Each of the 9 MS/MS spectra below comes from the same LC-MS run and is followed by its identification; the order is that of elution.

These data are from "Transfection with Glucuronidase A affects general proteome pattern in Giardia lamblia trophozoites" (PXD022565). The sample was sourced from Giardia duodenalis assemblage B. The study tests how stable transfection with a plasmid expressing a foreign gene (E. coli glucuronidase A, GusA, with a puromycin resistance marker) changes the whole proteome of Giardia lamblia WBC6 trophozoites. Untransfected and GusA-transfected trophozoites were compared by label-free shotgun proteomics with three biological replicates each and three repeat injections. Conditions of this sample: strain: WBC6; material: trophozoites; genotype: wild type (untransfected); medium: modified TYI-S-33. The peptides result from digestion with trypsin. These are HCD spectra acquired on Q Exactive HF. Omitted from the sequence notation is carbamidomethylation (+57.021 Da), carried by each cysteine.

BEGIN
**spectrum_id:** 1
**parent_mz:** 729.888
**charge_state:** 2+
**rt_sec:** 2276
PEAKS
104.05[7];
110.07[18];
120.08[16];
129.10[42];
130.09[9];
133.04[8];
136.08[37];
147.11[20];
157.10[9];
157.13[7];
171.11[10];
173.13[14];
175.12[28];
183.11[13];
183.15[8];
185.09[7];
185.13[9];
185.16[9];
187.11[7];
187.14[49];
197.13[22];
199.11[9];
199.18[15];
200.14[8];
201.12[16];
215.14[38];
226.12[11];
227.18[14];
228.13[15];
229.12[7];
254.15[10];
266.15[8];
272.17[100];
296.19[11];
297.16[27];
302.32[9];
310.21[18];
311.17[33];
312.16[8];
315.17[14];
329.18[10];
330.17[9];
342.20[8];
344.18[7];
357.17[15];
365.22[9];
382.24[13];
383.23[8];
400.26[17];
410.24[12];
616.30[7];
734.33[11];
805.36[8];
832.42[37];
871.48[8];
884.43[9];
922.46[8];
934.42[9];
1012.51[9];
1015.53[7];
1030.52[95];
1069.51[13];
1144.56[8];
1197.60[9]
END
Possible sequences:
1. AGVSLPTPSECLVK picked at isotope +1 [90%]
Explained intensity: 28%
Ion assignments: 129.10 y1-H2O | 130.09 y1-NH3 | 133.04 C(cam) immonium | 147.11 y1 | 200.14 a3 | 228.13 b3 | 297.16 b4-H2O | 315.17 b4 | 410.24 b5-H2O | 832.42 y7 | 1012.51 y9-H2O | 1030.52 y9

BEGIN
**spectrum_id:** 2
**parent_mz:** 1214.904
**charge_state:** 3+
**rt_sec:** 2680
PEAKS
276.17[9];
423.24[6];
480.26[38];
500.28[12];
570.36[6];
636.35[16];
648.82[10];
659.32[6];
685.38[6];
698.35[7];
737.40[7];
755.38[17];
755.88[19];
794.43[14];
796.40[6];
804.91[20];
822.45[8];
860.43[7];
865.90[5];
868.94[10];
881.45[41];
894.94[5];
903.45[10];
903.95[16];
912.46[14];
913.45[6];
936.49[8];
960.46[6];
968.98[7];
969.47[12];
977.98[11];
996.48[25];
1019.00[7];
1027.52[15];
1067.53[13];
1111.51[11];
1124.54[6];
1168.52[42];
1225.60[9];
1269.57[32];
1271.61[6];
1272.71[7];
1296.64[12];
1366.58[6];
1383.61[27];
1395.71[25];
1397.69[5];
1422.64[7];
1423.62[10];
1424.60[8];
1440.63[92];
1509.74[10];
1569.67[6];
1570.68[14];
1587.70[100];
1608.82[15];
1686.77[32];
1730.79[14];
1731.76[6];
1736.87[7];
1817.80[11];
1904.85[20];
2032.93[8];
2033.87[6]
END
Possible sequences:
1. TLNKLDHNMGTAVNVQSMVFGNTGDDSGTGVGFTR picked at isotope +2 [99%]
Explained intensity: 89%
Ion assignments: 276.17 y2 | 423.24 y3 | 480.26 y4 | 570.36 b5 | 636.35 y6 | 648.82 b12^2 | 685.38 b6 | 698.35 b13^2 | 737.40 y7 | 755.38 b14^2 | 755.88 b14^2 iso1 | 794.43 y8 | 796.40 b15-NH3^2 | 804.91 b15^2 | 822.45 b7 | 860.43 b16-NH3^2 | 868.94 b16^2 | 881.45 y9 | 903.45 b17-H2O^2 | 903.95 b17-NH3^2 | 912.46 b17^2 | 936.49 b8 | 968.98 b18-H2O^2 | 969.47 b18-NH3^2 | 977.98 b18^2 | 996.48 y10 | 1019.00 b19-NH3^2 | 1027.52 b19^2 | 1067.53 b9 | 1111.51 y11 | 1168.52 y12 | 1225.60 b11 | 1269.57 y13 | 1296.64 b12 | 1366.58 y14-NH3 | 1383.61 y14 | 1395.71 b13 | 1422.64 y15-H2O | 1423.62 y15-NH3 | 1440.63 y15 | 1509.74 b14 | 1569.67 y16-H2O | 1570.68 y16-NH3 | 1587.70 y16 | 1608.82 b15 | 1686.77 y17 | 1736.87 b16 | 1817.80 y18 | 1904.85 y19

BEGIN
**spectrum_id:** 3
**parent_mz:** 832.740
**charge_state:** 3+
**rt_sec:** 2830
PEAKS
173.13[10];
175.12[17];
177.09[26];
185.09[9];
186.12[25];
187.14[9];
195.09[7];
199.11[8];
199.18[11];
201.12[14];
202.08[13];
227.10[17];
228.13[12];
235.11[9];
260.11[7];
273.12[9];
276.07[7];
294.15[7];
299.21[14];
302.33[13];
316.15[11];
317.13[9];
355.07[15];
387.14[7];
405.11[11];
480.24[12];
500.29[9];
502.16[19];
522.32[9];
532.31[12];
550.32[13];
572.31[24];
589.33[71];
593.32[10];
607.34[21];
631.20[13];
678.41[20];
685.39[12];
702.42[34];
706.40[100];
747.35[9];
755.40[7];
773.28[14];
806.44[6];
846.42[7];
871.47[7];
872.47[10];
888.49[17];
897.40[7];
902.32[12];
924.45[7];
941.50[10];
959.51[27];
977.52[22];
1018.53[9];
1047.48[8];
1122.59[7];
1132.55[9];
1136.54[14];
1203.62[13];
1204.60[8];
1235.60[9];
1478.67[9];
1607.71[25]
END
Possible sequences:
1. LIWHGVPSSPECDEWLGKLNSA picked at isotope +1 [99%]
Explained intensity: 72%
Ion assignments: 177.09 y2 | 185.09 int PS | 186.12 int GK | 195.09 int HG | 199.11 int PE-CO | 199.18 a2 | 202.08 int NS | 227.10 int PE | 228.13 int LN | 273.12 y3-H2O | 276.07 int CD | 294.15 int HGV | 299.21 int LGK | 387.14 int PEC | 405.11 int ECD | 480.24 int WHGV | 502.16 int PECD | 522.32 a4 | 532.31 y5 | 550.32 b4 | 572.31 y6-NH3 | 589.33 y6 | 607.34 b5 | 631.20 int PECDE | 678.41 a6 | 685.39 y7-NH3 | 702.42 y7 | 706.40 b6 | 871.47 y8-NH3 | 872.47 b8-H2O | 888.49 y8 | 897.40 b15^2 | 959.51 b9-H2O | 977.52 b9 | 1203.62 b11 | 1478.67 b13 | 1607.71 b14

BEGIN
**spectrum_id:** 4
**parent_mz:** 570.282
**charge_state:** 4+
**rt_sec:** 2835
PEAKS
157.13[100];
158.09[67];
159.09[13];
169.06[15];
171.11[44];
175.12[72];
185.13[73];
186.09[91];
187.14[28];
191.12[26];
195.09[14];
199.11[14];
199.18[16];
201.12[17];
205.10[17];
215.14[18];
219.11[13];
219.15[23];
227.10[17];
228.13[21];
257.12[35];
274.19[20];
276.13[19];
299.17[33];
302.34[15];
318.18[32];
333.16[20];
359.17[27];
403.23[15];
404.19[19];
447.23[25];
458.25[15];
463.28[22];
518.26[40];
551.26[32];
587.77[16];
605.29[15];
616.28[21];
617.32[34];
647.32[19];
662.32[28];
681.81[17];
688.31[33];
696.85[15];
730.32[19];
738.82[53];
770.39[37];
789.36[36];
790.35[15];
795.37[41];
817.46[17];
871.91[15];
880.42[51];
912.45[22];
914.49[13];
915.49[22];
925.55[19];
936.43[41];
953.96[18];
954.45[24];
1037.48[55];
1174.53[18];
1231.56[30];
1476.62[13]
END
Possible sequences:
1. IANAFGLINMGHTFTHFNDR picked at isotope +2 [98%]
Explained intensity: 69%
Ion assignments: 157.13 a2 | 158.09 y1-NH3 | 171.11 int GL | 175.12 y1 | 185.13 b2 | 186.09 int AN | 191.12 int AF-CO | 195.09 int GH | 205.10 int FG | 219.11 int AF | 228.13 int IN | 257.12 int ANA | 276.13 y4^2 | 299.17 b3 | 318.18 int FGL | 333.16 int NAF | 404.19 y3 | 551.26 y4 | 587.77 y9^2 | 616.28 y10^2 | 662.32 b13-NH3^2 | 681.81 y11^2 | 688.31 y5 | 730.32 y12-NH3^2 | 738.82 y12^2 | 789.36 y6 | 795.37 y13^2 | 871.91 y15-NH3^2 | 880.42 y15^2 | 936.43 y7 | 953.96 y16^2 | 954.45 y16^2 iso1 | 1037.48 y8 | 1174.53 y9 | 1231.56 y10 | 1476.62 y12

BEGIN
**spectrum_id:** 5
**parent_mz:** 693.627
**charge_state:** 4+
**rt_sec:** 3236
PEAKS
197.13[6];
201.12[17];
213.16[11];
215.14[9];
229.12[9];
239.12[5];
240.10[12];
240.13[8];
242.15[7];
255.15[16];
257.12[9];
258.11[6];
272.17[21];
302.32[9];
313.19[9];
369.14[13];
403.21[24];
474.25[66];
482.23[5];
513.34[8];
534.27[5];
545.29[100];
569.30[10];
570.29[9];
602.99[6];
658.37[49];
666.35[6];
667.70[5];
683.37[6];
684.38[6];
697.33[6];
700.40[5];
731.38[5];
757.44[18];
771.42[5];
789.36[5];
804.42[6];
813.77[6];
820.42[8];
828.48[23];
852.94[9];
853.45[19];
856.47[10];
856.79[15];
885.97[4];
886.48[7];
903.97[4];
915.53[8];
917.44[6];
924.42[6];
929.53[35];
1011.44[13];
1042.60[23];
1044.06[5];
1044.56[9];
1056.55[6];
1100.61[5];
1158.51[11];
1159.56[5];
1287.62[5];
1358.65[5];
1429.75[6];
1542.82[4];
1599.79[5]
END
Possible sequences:
1. ALQQEISTKDDEIQKLTAVIAAMPR picked at isotope +2 [99%]
Explained intensity: 72%
Ion assignments: 197.13 int LT-H2O | 201.12 int IS | 213.16 int VI | 215.14 int LT | 229.12 y4-NH3^2 | 240.10 int QE-H2O | 242.15 int LQ | 255.15 y2-NH3 | 257.12 int QQ | 258.11 int QE | 272.17 y2 | 313.19 b3 | 403.21 y3 | 474.25 y4 | 545.29 y5 | 570.29 b5 | 658.37 y6 | 666.35 b6-NH3 | 683.37 b6 | 684.38 b6 iso1 | 757.44 y7 | 828.48 y8 | 853.45 b8-H2O | 885.97 y16^2 | 886.48 y16^2 iso1 | 929.53 y9 | 1042.60 y10 | 1044.06 y19^2 | 1044.56 y19^2 iso1 | 1056.55 b19^2 | 1100.61 y20^2 | 1358.65 b12 | 1599.79 b14

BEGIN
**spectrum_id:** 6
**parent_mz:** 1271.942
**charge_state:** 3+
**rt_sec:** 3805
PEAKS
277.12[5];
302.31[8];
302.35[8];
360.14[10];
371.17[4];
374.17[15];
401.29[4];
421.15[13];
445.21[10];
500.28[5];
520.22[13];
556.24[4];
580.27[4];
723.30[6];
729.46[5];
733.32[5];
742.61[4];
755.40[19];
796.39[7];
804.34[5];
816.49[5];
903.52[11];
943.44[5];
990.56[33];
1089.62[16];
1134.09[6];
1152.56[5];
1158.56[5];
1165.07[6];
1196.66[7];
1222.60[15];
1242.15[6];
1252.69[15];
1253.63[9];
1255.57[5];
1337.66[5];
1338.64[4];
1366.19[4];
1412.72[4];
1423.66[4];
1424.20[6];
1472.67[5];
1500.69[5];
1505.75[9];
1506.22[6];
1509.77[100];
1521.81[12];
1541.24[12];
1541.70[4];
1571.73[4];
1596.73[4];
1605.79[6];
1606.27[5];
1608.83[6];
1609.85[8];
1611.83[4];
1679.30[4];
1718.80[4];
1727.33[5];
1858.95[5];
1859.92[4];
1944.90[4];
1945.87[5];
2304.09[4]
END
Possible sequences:
1. TEEPFEAYDGFFIHTGISYVPCYVSSSSGALLLR picked at isotope +1 [90%]
Explained intensity: 60%
Ion assignments: 277.12 int FE | 360.14 b3 | 374.17 int EPF | 401.29 y3 | 421.15 int PCY | 445.21 int PFEA | 520.22 int YVPC | 723.30 int PFEAYD | 729.46 y7 | 755.40 y14^2 | 804.34 b7 | 816.49 y8 | 903.52 y9 | 990.56 y10 | 1089.62 y11 | 1134.09 y21^2 | 1252.69 y12 | 1366.19 y25^2 | 1412.72 y13 | 1509.77 y14 | 1608.83 y15 | 1609.85 y15 iso1 | 1718.80 y31-NH3^2 | 1727.33 y31^2 | 1858.95 y17 | 2304.09 b20

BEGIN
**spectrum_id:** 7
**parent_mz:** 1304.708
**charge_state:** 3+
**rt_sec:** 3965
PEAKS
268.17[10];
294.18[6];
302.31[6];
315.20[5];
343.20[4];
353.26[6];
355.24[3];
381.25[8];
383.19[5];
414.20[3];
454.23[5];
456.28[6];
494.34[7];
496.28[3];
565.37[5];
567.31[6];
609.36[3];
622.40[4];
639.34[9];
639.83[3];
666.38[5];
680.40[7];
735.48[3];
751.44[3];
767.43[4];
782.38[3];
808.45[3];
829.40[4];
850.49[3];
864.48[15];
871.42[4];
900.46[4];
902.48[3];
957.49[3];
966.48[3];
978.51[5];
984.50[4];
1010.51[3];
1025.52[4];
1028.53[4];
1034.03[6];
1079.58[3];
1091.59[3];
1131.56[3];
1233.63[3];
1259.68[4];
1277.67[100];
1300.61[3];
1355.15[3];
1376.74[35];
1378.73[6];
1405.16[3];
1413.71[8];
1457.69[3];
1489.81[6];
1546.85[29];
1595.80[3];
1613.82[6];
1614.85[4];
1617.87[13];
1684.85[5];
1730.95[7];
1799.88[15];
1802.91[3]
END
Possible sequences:
1. TAGIIEEDKAGNTITVADPLGILAGIVPTTNPTSTAIFK picked at isotope +2 [99%]
Explained intensity: 77%
Ion assignments: 268.17 int PLG | 294.18 y2 | 315.20 a4 | 343.20 b4 | 355.24 int AGII | 381.25 int PLGI | 383.19 int VADP | 456.28 b5 | 565.37 int PLGILA | 567.31 b6-H2O | 639.34 y12^2 | 666.38 y6 | 767.43 y7 | 829.40 b8 | 864.48 y8 | 900.46 b18^2 | 957.49 b9 | 978.51 y9 | 1010.51 b10-H2O | 1025.52 b21-NH3^2 | 1028.53 b10 | 1034.03 b21^2 | 1079.58 y10 | 1259.68 y12-H2O | 1277.67 y12 | 1376.74 y13 | 1413.71 b14 | 1489.81 y14 | 1546.85 y15 | 1595.80 b16-H2O | 1613.82 b16 | 1617.87 y16 | 1684.85 b17 | 1730.95 y17 | 1799.88 b18

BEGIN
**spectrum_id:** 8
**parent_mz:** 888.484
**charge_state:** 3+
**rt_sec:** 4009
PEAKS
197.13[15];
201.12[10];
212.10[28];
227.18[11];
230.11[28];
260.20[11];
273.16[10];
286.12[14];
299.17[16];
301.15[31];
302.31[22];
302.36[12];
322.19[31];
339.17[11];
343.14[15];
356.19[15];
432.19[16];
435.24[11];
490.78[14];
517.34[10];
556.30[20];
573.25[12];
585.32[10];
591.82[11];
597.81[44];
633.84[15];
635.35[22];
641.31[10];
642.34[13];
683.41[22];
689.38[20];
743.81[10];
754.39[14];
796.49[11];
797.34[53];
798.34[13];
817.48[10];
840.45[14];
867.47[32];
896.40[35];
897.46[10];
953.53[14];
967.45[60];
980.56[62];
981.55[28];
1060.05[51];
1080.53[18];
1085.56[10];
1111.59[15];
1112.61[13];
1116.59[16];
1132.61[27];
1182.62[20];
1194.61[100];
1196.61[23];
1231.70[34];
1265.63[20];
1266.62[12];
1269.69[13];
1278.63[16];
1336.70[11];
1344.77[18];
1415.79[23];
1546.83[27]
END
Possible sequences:
1. NFEHLLLLMATALPAEYVSICKK picked at isotope +2 [90%]
Explained intensity: 33%
Ion assignments: 435.24 y3 | 490.78 b8^2 | 556.30 b9^2 | 591.82 b10^2 | 597.81 y10^2 | 635.35 y5 | 641.31 b5 | 642.34 b11^2 | 754.39 b6 | 867.47 b7 | 980.56 b8 | 1080.53 y9-NH3 | 1111.59 b9 | 1182.62 b10 | 1194.61 y10 | 1336.70 b12-H2O | 1546.83 b14-H2O

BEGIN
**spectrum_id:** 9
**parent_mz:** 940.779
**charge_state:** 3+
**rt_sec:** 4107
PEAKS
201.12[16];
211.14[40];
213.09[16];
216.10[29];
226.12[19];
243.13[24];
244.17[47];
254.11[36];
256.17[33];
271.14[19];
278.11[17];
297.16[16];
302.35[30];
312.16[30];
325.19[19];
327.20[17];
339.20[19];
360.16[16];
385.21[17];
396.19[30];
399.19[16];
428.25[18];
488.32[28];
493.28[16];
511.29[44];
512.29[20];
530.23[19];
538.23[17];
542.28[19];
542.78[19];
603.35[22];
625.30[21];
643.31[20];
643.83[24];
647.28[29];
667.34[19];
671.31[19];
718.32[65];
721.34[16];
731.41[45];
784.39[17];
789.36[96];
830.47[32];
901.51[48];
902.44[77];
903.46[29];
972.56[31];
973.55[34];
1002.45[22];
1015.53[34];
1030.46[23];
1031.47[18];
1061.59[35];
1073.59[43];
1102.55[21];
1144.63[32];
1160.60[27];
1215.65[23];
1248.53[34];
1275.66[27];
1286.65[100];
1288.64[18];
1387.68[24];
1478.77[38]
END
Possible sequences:
1. MSPDVLMDIMDLATPSSLLAANCEPK picked at isotope +1 [99%]
Explained intensity: 43%
Ion assignments: 244.17 y2 | 256.17 int LAA | 312.16 int PDV | 360.16 int LMD | 385.21 int PSSL | 399.19 int SPDV | 530.23 b5 | 542.78 y10-H2O^2 | 625.30 b6-H2O | 643.31 b6 | 643.83 y12^2 | 647.28 y5 | 671.31 int PDVLMD | 718.32 y6 | 721.34 y14-NH3^2 | 789.36 y7 | 902.44 y8 | 1002.45 b9 | 1015.53 y9 | 1102.55 y10 | 1248.53 b11 | 1286.65 y12 | 1387.68 y13